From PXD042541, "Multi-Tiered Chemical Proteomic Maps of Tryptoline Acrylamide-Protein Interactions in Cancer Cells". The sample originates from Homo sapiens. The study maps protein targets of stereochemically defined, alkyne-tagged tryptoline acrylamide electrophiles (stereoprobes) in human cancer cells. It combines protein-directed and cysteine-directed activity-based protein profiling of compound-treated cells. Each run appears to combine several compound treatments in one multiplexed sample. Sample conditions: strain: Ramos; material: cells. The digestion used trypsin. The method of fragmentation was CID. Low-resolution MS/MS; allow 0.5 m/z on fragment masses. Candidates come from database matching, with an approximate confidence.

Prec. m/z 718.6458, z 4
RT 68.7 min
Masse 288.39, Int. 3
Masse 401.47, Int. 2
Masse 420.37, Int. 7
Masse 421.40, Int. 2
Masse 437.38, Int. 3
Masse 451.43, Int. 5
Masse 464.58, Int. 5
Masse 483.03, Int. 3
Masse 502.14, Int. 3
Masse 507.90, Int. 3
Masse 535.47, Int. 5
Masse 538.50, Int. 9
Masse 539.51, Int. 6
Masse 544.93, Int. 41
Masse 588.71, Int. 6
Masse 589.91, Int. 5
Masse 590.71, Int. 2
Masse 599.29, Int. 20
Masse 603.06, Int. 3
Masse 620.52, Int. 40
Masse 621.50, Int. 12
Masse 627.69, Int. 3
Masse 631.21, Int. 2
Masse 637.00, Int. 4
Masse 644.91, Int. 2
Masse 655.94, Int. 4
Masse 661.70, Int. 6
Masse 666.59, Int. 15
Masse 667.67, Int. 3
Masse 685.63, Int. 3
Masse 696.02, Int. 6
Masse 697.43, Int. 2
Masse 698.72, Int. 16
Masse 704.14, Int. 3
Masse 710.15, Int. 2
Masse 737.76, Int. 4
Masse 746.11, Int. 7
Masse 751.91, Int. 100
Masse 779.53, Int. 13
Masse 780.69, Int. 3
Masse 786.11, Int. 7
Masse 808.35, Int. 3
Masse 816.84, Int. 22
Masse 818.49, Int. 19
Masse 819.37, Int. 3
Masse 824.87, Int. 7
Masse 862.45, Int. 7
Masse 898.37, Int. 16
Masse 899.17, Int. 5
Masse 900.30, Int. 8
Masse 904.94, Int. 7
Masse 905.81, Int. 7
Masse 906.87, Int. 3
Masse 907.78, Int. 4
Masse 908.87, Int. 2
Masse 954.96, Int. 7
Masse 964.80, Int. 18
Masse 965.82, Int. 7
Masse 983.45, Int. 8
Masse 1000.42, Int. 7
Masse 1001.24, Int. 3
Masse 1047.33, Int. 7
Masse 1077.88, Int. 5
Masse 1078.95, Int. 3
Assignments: 288.39 [y2], 401.47 [y3], 420.37 [b1], 421.40 [b1 iso1], 538.50 [y4], 544.93 [b12(3+)], 599.29 [b13(3+)], 620.52 [b3], 621.50 [b3 iso1], 666.59 [y5], 667.67 [y5 iso1], 698.72 [b16(3+)], 751.91 [y19(3+)], 779.53 [y6], 780.69 [y6 iso1], 816.84 [b12(2+)], 818.49 [y21(3+)], 898.37 [b13(2+)], 900.30 [b21(3+)], 907.78 [y7], 908.87 [y7 iso1], 964.80 [y8], 965.82 [y8 iso1], 1047.33 [b16(2+)], 1077.88 [y9], 1078.95 [y9 iso1]
Top candidate: (tmtpro)-DAEPRPPHGELQYLGQIQHILR
Probability correct: 0.99
PTMs: a TMTpro tag on the N-terminus
Precursor error: +2.3 ppm
Bond coverage: 12 of 21
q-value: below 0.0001
Observed mass: 2870.554 Da